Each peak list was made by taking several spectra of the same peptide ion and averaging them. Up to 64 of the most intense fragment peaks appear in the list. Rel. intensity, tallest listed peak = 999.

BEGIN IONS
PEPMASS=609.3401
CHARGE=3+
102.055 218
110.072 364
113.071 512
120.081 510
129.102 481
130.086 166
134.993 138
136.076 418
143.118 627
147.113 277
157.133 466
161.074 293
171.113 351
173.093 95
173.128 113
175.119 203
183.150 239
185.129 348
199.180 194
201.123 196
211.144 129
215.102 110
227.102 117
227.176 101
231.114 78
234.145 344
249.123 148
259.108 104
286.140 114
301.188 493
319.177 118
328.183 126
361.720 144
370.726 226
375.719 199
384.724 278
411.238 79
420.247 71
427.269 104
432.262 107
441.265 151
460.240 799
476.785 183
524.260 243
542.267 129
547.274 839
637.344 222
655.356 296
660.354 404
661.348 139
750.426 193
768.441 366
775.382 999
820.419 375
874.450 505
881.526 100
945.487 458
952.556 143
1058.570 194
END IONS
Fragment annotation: {"y1 +K": 147.113, "y2 +S": 234.145, "y4 +PE": 460.240, "y5 +S": 547.274, "y6 +L": 660.354, "y7 +D": 775.382, "y8 +V": 874.450, "y9 +A": 945.487, "y10 +I": 1058.570, "b4": 542.267, "b5 +I": 655.356, "b5++": 328.183, "b6 +L": 768.441, "b6++": 384.724, "b7 +I": 881.526, "b7++": 441.265, "b8 +A": 952.556, "b8++": 476.785, "y1-H2O": 129.102, "y1-NH3": 130.086, "y3-H2O++": 173.093, "b2-H2O": 259.108, "b4-H2O": 524.260, "b5-H2O": 637.344, "b5-H2O++": 319.177, "b6-H2O": 750.426, "b6-H2O++": 375.719, "b7-H2O++": 432.262, "a2": 249.123, "int AV-CO": 143.118, "int IA-CO": 157.133, "int AV": 171.113, "int LS-CO": 173.128, "int IA": 185.129, "int IL-CO": 199.180, "int LS": 201.123, "int VD": 215.102, "int PE": 227.102, "int IL": 227.176, "int AVD": 286.140, "E immonium": 102.055, "H immonium": 110.072, "Y immonium": 136.076, "y6 M+1": 661.348}
Best match: (ac)-AYKHILIAVDLSPESK, near certain, 98%
Formula: C84H136N20O25
Explained intensity: 78%
Source protein: Universal stress protein A (uspA, P0AED0)
Residues: 2-17
Residues whose order the peaks leave open: A1-H4, P13-E14

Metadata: Taxonomy: Escherichia coli. Frag. method: HCD.